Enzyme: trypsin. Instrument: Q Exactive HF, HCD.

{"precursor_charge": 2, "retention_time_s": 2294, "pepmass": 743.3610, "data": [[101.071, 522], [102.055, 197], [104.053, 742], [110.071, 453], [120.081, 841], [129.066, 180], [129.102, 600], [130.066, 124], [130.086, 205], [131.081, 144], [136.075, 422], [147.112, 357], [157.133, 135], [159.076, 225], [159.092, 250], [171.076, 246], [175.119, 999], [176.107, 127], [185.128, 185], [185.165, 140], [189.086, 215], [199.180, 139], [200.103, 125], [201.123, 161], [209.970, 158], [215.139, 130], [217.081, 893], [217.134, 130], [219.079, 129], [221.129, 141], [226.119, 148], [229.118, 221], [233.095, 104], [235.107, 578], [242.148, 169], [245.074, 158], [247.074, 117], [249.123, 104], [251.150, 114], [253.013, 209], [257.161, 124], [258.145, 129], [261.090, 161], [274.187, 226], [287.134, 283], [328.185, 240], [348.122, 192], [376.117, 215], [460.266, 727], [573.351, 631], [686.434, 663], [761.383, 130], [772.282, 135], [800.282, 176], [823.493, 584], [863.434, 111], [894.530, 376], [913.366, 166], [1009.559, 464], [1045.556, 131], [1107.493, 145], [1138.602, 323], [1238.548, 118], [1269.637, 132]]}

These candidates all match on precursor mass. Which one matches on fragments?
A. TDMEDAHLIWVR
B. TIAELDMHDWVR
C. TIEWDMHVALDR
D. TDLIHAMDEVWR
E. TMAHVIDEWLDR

A fits best. Per candidate, the matched b and y ions number 14 for A, 4 for B, 2 for C, 4 for D and 2 for E.

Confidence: 0.99
Peak identities: 102.06 (imm. E), 104.05 (imm. M), 110.07 (imm. H), 159.09 (imm. W), 175.12 (y1), 189.09 (a2), 217.08 (b2), 219.08 (int DM-28), 233.10 (int ME-28), 245.07 (int ED), 247.07 (int DM), 251.15 (int HL), 257.16 (y2-17), 261.09 (int ME), 274.19 (y2), 348.12 (b3), 376.12 (int DME), 460.27 (y3), 573.35 (y4), 686.43 (y5), 800.28 (b7), 823.49 (y6), 894.53 (y7), 913.37 (b8), 1009.56 (y8), 1138.60 (y9), 1269.64 (y10)